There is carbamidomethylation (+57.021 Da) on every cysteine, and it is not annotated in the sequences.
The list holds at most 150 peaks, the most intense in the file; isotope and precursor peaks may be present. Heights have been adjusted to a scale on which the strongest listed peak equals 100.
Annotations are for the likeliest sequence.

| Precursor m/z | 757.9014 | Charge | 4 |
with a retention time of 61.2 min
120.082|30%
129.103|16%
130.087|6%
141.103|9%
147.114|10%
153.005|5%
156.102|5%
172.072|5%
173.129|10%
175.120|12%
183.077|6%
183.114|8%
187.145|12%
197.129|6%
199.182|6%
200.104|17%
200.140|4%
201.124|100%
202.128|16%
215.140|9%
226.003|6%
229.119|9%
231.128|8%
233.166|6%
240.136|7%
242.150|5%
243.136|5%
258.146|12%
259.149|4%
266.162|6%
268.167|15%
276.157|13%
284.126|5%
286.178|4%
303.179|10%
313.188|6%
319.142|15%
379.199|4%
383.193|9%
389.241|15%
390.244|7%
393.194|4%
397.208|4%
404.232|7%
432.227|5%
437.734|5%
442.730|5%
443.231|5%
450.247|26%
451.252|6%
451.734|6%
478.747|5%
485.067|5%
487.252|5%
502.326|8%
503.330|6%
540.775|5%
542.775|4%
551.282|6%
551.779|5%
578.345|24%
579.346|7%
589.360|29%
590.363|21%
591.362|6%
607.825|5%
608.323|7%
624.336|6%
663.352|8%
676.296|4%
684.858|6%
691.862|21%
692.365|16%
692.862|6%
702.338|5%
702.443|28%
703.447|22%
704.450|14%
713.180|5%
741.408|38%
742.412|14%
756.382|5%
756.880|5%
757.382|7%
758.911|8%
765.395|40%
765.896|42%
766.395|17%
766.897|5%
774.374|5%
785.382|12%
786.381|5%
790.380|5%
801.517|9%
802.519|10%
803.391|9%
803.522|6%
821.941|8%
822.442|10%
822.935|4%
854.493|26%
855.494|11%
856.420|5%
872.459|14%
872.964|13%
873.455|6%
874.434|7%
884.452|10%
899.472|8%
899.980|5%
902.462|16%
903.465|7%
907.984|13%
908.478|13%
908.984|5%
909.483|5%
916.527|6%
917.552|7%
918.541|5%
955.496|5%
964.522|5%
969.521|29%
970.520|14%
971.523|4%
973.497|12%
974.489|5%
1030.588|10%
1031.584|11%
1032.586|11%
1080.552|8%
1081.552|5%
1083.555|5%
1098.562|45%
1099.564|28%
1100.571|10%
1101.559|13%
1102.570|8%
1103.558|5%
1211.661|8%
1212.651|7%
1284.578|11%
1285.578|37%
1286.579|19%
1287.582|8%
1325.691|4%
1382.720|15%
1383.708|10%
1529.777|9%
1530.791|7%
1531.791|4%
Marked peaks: 175.120: y1; 303.179: y2; 450.247: y3; 578.345: y4; 741.408: y5; 854.493: y6; 969.521: y7; 1098.562: y8; 1325.691: y10; 663.352: y10 2+; 1382.720: y11; 691.862: y11 2+; 1529.777: y12; 765.395: y12 2+; 821.941: y13 2+; 872.459: y14 2+; 907.984: y15 2+; 964.522: y16 2+; 266.162: b2; 702.338: b6; 803.391: b7; 902.462: b8; 451.734: b8 2+; 973.497: b9; 487.252: b9 2+; 1101.559: b10; 551.282: b10 2+; 607.825: b11 2+; 1080.552: y8-H2O; 540.775: y8-H2O 2+; 899.472: y15-NH3 2+; 785.382: b7-H2O; 393.194: b7-H2O 2+; 884.452: b8-H2O; 442.730: b8-H2O 2+; 1083.555: b10-H2O; 684.858: b13-H2O 2+; 172.072: GN internal; 173.129: TV-CO internal; 183.114: TV-H2O internal; 187.145: TI-CO internal; 197.129: TI-H2O internal; 200.104: AQ internal; 201.124: TV internal; 215.140: TI internal; 229.119: DI internal; 242.150: QL internal; 243.136: IE internal; 268.167: LAT-H2O internal; 286.178: LAT internal; 313.188: AQL internal; 319.142: FGN internal; 404.232: KFQ internal; 432.227: IFGN internal; 120.082: immonium F; 202.128: TV internal M+1; 443.231: b8-H2O 2+ M+1; 451.252: y3 M+1; 551.779: b10 2+ M+1; 579.346: y4 M+1; 608.323: b11 2+ M+1; 692.365: y11 2+ M+1; 692.862: y11 2+ M+2; 742.412: y5 M+1; 765.896: y12 2+ M+1; 766.395: y12 2+ M+2; 766.897: y12 2+ M+3; 786.381: b7-H2O M+1; 822.442: y13 2+ M+1; 855.494: y6 M+1; 872.964: y14 2+ M+1; 899.980: y15-NH3 2+ M+1; 903.465: b8 M+1; 908.478: y15 2+ M+1; 908.984: y15 2+ M+2; 909.483: y15 2+ M+3; 970.520: y7 M+1; 971.523: y7 M+2; 1081.552: y8-H2O M+1; 1099.564: y8 M+1; 1100.571: y8 M+2; 1102.570: b10 M+1; 1530.791: y12 M+1; 1531.791: y12 M+2
Candidate: KHTGMFTVAQLATIFGNIEDIYKFQR (confidence 0.99)
Formula: C139H214N36O38S | Calculated mass: 3027.5640 Da | Mass error: +4.1 ppm | Cleavages seen: 20 of 25 | Precursor neutral mass: 3027.576 Da | Order not shown by the fragments: K1-H2, T3-F6, N17-I18

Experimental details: organism=Homo sapiens. The proteins were cleaved with trypsin. The technique used to fragment the peptides was HCD.